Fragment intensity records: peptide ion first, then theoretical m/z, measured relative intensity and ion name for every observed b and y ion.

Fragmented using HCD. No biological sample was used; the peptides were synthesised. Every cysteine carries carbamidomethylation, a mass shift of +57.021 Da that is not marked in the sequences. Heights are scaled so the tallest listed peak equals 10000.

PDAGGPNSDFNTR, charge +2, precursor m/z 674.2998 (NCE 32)
1250.540 Th / 5200 "y12"
1135.513 Th / 6099 "y11"
1072.433 Th / 500 "b11"
1064.476 Th / 7500 "y10"
1007.454 Th / 4700 "y9"
950.433 Th / 7998 "y8"
853.380 Th / 1899 "y7"
739.337 Th / 3401 "y6"
652.305 Th / 2000 "y5"
568.260 Th / 1000 "y11^2+"
537.278 Th / 4199 "y4"
504.231 Th / 1300 "y9^2+"
475.720 Th / 2700 "y8^2+"
398.167 Th / 1200 "b5"
390.210 Th / 1000 "y3"
370.172 Th / 1300 "y6^2+"
341.146 Th / 1600 "b4"
284.124 Th / 5098 "b3"
276.167 Th / 900 "y2"
213.087 Th / 10000 "b2"
175.119 Th / 2400 "y1"

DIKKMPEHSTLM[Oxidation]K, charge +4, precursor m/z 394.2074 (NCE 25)
640.837 Th / 1333 "b11^2+"
595.312 Th / 1333 "y5"
584.295 Th / 667 "b10^2+"
508.280 Th / 1333 "y4"
490.255 Th / 5332 "b8^2+"
486.932 Th / 667 "y12^3+"
485.308 Th / 1333 "b4"
479.737 Th / 10000 "y8^2+"
449.237 Th / 6665 "y11^3+"
407.232 Th / 2000 "y3"
389.866 Th / 667 "b10^3+"
366.689 Th / 667 "y6^2+"
327.173 Th / 1333 "b8^3+"
320.160 Th / 2000 "y8^3+"
308.678 Th / 1333 "b5^2+"
298.160 Th / 1333 "y5^2+"
147.113 Th / 667 "y1"

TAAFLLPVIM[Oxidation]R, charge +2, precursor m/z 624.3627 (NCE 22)
1075.633 Th / 400 "y9"
1004.596 Th / 800 "y8"
857.528 Th / 2100 "y7"
744.444 Th / 3601 "y6"
631.360 Th / 10000 "y5"
617.366 Th / 2600 "b6"
538.320 Th / 400 "y9^2+"
534.307 Th / 100 "y4"
504.282 Th / 2200 "b5"
502.802 Th / 400 "y8^2+"
435.238 Th / 100 "y3"
429.267 Th / 100 "y7^2+"
391.198 Th / 1400 "b4"
372.725 Th / 100 "y6^2+"
322.154 Th / 100 "y2"
244.129 Th / 1700 "b3"
173.092 Th / 1000 "b2"

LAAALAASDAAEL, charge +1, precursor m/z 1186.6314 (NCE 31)
855.457 Th / 1600 "b10"
784.420 Th / 3601 "b9"
582.361 Th / 2000 "b7"
511.324 Th / 5400 "b6"
440.287 Th / 4900 "b5"
327.203 Th / 10000 "b4"
256.166 Th / 5601 "b3"
185.128 Th / 1600 "b2"

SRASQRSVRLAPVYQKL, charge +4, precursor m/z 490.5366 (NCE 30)
850.471 Th / 200 "b15^2+"
786.442 Th / 700 "b14^2+"
747.440 Th / 100 "y6"
704.910 Th / 800 "b13^2+"
610.015 Th / 2900 "b16^3+"
606.850 Th / 100 "b11^2+"
567.317 Th / 10000 "b15^3+"
551.319 Th / 100 "y4"
524.630 Th / 7402 "b14^3+"
470.276 Th / 3799 "b13^3+"
404.902 Th / 500 "b11^3+"
381.223 Th / 100 "b10^3+"
374.224 Th / 200 "y6^2+"
343.528 Th / 200 "b9^3+"
260.197 Th / 1100 "y2"
132.102 Th / 1600 "y1"

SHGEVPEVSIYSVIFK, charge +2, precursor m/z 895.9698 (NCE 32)
1566.841 Th / 900 "y14"
1384.674 Th / 500 "b13"
1380.777 Th / 1000 "y12"
1285.606 Th / 400 "b12"
1281.709 Th / 5000 "y11"
1198.574 Th / 400 "b11"
1035.510 Th / 900 "b10"
956.545 Th / 700 "y8"
922.427 Th / 1100 "b9"
852.454 Th / 500 "y15^2+"
835.394 Th / 1100 "b8"
756.429 Th / 900 "y6"
736.326 Th / 400 "b7"
643.307 Th / 400 "b12^2+"
599.791 Th / 500 "b11^2+"
593.366 Th / 1100 "y5"
510.231 Th / 7900 "b5"
506.334 Th / 500 "y4"
461.717 Th / 500 "b9^2+"
418.201 Th / 300 "b8^2+"
411.162 Th / 8101 "b4"
407.265 Th / 1500 "y3"
294.181 Th / 3701 "y2"
282.120 Th / 2200 "b3"
225.098 Th / 10000 "b2"
147.113 Th / 3301 "y1"

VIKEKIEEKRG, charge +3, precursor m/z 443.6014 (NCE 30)
988.542 Th / 700 "y8"
859.500 Th / 800 "y7"
731.405 Th / 1000 "y6"
618.321 Th / 1200 "y5"
615.364 Th / 3201 "y10^2+"
558.822 Th / 10000 "y9^2+"
494.775 Th / 1400 "y8^2+"
489.278 Th / 700 "y4"
430.253 Th / 500 "y7^2+"
366.206 Th / 200 "y6^2+"
360.235 Th / 800 "y3"
213.160 Th / 600 "b2"

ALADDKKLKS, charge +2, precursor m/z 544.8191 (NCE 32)
904.510 Th / 10000 "y8"
855.493 Th / 1899 "b8"
833.473 Th / 4600 "y7"
742.409 Th / 1100 "b7"
718.446 Th / 1600 "y6"
614.314 Th / 1000 "b6"
603.419 Th / 2100 "y5"
509.301 Th / 3101 "y9^2+"
492.298 Th / 4600 "b9^2+"
475.324 Th / 1899 "y4"
452.759 Th / 8501 "y8^2+"
417.240 Th / 1700 "y7^2+"
256.166 Th / 900 "b3"
234.145 Th / 1600 "y2"
185.128 Th / 7900 "b2"

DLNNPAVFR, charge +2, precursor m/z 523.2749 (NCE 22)
871.431 Th / 200 "b8"
817.432 Th / 4900 "y7"
724.362 Th / 500 "b7"
703.389 Th / 3201 "y6"
625.294 Th / 300 "b6"
589.346 Th / 10000 "y5"
554.257 Th / 200 "b5"
492.293 Th / 700 "y4"
465.761 Th / 300 "y8^2+"
457.204 Th / 3000 "b4"
421.256 Th / 1100 "y3"
409.219 Th / 2300 "y7^2+"
352.198 Th / 200 "y6^2+"
343.161 Th / 1700 "b3"
322.187 Th / 3000 "y2"
295.176 Th / 400 "y5^2+"
229.118 Th / 2700 "b2"
175.119 Th / 700 "y1"

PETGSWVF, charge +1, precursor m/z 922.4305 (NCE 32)
658.283 Th / 6445 "b6"
472.204 Th / 9331 "b5"
385.172 Th / 3889 "b4"
328.150 Th / 7334 "b3"
227.103 Th / 10000 "b2"

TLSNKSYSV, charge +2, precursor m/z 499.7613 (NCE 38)
897.468 Th / 235 "y8"
881.436 Th / 118 "b8"
794.404 Th / 471 "b7"
784.384 Th / 5410 "y7"
697.352 Th / 1059 "y6"
631.341 Th / 1177 "b6"
583.309 Th / 4236 "y5"
544.309 Th / 235 "b5"
455.214 Th / 235 "y4"
416.214 Th / 353 "b4"
368.182 Th / 588 "y3"
302.171 Th / 941 "b3"
215.139 Th / 10000 "b2"
205.118 Th / 8823 "y2"
118.086 Th / 6118 "y1"